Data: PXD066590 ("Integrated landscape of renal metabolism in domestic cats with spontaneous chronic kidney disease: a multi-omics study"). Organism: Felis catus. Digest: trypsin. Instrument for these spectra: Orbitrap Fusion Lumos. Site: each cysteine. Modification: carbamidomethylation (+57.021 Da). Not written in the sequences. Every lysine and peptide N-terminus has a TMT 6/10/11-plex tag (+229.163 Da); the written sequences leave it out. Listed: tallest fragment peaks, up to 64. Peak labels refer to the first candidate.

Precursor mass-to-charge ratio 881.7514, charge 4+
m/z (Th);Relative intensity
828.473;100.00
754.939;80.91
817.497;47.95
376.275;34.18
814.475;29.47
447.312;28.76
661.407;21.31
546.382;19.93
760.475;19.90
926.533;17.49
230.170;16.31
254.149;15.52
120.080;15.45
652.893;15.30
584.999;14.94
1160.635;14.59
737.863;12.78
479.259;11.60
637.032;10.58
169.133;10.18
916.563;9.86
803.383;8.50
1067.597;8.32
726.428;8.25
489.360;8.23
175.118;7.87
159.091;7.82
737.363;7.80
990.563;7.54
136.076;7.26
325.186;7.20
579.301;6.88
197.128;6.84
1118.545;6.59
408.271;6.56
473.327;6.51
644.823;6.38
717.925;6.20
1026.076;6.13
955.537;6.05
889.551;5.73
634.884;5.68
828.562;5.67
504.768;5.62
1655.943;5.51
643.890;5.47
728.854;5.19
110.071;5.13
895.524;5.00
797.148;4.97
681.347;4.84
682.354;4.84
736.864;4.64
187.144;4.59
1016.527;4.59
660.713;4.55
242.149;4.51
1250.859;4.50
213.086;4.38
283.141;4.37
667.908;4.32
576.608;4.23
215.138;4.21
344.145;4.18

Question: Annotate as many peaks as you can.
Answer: 828.47 is b11++, 754.94 is b10++, 817.50 is y6, 376.28 is y1, 447.31 is y2, 661.41 is y4, 546.38 is y3, 760.48 is y5, 926.53 is b13++, 230.17 is tag ion, 254.15 is int. PVG, 120.08 is imm. F, 652.89 is b8++, 1160.64 is y9, 169.13 is int. PV-CO, 916.56 is y7, 1067.60 is b17-H2O++, 726.43 is b9++, 990.56 is b15++, 325.19 is int. PVGA, 197.13 is int. PV, 408.27 is b3++, 1026.08 is b16++, 1655.94 is b11, 643.89 is b8-H2O++, 187.14 is int. LT-CO, 215.14 is int. LT, 344.15 is int. VDE

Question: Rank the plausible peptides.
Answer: KLDSLTTSFGFPVGAATLVDEVGVDVAK
Match confidence: high, 99%

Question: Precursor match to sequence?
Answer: A theoretical m/z of 881.7521 puts the error at -0.8 ppm.